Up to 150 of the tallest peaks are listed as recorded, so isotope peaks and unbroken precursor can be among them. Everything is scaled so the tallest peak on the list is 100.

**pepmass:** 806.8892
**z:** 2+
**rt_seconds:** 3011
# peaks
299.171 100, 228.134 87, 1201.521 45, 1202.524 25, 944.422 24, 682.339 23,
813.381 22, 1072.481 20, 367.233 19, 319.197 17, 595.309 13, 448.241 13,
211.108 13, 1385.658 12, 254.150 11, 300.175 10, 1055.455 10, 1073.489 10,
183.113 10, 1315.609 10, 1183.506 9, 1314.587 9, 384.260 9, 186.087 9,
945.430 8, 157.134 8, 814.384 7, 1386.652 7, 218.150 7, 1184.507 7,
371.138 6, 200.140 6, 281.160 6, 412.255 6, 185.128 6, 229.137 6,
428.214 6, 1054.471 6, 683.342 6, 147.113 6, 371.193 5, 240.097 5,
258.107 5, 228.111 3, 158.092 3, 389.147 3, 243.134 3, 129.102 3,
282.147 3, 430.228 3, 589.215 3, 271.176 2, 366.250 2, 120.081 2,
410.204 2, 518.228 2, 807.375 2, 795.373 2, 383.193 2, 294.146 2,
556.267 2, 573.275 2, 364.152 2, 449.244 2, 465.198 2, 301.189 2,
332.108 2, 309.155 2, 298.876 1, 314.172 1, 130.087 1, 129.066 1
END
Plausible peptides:
* LNAIEQMMSFETAK, near certain, 99%
Modifications: none | Theoretical neutral mass: 1611.7637 Da | Precursor error: +0.1 ppm | Share of listed intensity explained: 85% | Backbone bonds with an ion: 12 of 13 | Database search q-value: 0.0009 | Precursor neutral mass: 1611.764 Da | Residues whose order the peaks leave open: L1-N2
Marked peaks:
imm(F): 120.081
y1-H2O+: 129.102
y1-NH3+: 130.087
y1+: 147.113
internal AI-CO: 157.134
internal NA-CO: 158.092
internal AI: 185.128
internal NA: 186.087
a2+: 200.140
b2-NH3+: 211.108
y2+: 218.150
b2+: 228.134
b2+ isotope: 229.137
internal EQ-H2O: 240.097
internal IE: 243.134
internal EQ: 258.107
a3+: 271.176
b3-H2O+: 281.160
b3-NH3+: 282.147
b3+: 299.171
b3+ isotope: 300.175
y3-H2O+: 301.189
internal AIE: 314.172
y3+: 319.197
internal SFE: 364.152
internal EQM-H2O: 371.138
internal IEQ: 371.193
a4+: 384.260
internal EQM: 389.147
b4+: 412.255
internal NAIE: 428.214
y4-H2O+: 430.228
y4+: 448.241
y4+ isotope: 449.244
internal SFET: 465.198
y5+: 595.309
y6+: 682.339
y6+ isotope: 683.342
y7-H2O+: 795.373
y7+: 813.381
y7+ isotope: 814.384
y8+: 944.422
y8+ isotope: 945.430
y9-H2O+: 1054.471
y9-NH3+: 1055.455
y9+: 1072.481
y9+ isotope: 1073.489
y10-H2O+: 1183.506
y10-H2O+ isotope: 1184.507
y10+: 1201.521
y10+ isotope: 1202.524

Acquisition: Cleavage enzyme: trypsin. Data acquired on Q Exactive.